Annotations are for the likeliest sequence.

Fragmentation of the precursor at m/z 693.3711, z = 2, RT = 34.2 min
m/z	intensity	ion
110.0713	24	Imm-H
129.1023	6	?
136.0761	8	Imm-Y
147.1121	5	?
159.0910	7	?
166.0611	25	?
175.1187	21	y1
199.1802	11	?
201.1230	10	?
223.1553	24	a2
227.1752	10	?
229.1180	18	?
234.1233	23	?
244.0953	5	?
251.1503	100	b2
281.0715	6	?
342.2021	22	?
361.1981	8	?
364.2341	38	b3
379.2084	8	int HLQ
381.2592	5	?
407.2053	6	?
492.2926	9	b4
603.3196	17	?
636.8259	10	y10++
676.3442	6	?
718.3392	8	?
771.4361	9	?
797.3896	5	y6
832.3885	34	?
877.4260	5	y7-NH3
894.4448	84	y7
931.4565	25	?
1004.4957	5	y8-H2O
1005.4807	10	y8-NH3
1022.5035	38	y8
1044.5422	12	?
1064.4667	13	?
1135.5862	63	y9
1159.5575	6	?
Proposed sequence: LHLQPFYNPTR, probability 99%
Calculated monoisotopic mass: 1384.7252 Da
Bond coverage: 6 of 10
Protein: Alpha-2-macroglobulin like 1 (A2ML1, F1MB32)
Position in protein: 441-451
Organism: Bos taurus
Order not fixed by the main ion series: F6-T10

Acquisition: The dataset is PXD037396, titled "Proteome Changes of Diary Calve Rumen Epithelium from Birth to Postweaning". The analysed material came from Bos taurus. Conditions of this sample: strain: Holstein; material: rumen epithelium. The protease here was trypsin. MS/MS on Q Exactive HF, fragmentation by HCD.